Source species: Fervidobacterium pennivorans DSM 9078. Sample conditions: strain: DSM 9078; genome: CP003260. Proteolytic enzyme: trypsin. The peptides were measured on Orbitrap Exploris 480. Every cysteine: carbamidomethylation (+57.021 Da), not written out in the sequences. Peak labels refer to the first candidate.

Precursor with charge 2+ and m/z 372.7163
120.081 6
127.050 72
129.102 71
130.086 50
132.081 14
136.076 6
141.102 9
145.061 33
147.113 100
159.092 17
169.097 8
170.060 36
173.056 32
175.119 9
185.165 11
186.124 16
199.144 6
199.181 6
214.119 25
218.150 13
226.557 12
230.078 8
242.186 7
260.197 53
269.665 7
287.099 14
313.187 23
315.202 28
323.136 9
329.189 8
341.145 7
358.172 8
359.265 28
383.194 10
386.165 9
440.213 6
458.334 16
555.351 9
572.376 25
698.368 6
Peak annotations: 129.10: y1-H2O, 130.09: y1-NH3, 145.06: a2, 147.11: y1, 173.06: b2, 186.12: internal NV-CO, 199.14: internal VV, 214.12: internal NV, 230.08: internal DN, 242.19: y2-H2O, 260.20: y2, 287.10: b3, 313.19: internal NVV, 358.17: a4, 359.27: y3, 386.17: b4, 458.33: y4, 555.35: y5-NH3, 572.38: y5
Best candidate: GDNVVIK (99%)
Mods: none; Chemical formula: C32H57N9O11; Theoretical neutral mass: 743.4178 Da; Share of listed intensity explained: 64%; Backbone bonds with an ion: 5 of 6; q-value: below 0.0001; Observed mass: 743.418 Da; Cleavage: one end was not made by the enzyme